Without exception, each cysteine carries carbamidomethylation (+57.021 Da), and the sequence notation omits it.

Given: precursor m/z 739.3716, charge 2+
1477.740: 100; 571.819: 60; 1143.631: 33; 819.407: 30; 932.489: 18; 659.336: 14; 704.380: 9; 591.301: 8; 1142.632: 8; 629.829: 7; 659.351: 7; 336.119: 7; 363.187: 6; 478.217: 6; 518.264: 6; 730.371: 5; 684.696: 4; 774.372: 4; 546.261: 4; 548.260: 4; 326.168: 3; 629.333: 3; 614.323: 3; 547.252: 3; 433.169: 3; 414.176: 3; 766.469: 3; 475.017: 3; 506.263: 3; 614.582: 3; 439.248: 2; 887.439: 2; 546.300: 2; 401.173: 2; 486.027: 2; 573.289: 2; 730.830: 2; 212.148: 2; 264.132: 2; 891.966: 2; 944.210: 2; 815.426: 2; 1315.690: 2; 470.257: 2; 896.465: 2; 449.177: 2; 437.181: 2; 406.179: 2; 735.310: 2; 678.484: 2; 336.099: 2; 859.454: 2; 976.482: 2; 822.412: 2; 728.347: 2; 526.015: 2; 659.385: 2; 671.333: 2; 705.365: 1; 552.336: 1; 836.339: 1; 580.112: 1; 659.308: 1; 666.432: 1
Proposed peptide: YGDPLLDILDTDK
Est. probability: 99%
Mods: none
Chemical formula: C66H104N14O24
Theoretical neutral mass: 1476.7348 Da
Precursor error: -4.2 ppm
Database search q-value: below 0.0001
Species: Saccharomyces cerevisiae
Assignments:
y(3) +TDK: 363.187
y(4) +D: 478.217
y(5) +L: 591.301
y(6) +I: 704.380
y(7) +D: 819.407
y(8) +L: 932.489
y(10) +PL: 1142.632
y(10)^2: 571.819
y(11)^2 +D: 629.333
b(3) +YGD: 336.119
b(4) +P: 433.169
b(5) +L: 546.261
b(6) +L: 659.336
b(7) +D: 774.372
b(8) +I: 887.439
y(5)-H2O: 573.289
a(5): 518.264
a(8): 859.454
parent-H2O^2: 730.371
parent: 1477.740
int. DPL: 326.168
int. PLLDI: 552.336

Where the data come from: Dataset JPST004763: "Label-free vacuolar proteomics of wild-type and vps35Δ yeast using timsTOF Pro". The sample derives from Saccharomyces cerevisiae. Sample conditions: strain: BY4741; material: isolated vacuoles; genotype: wild type; time: stationary phase. Peptides were generated by digestion with trypsin. These spectra were measured on timsTOF Pro.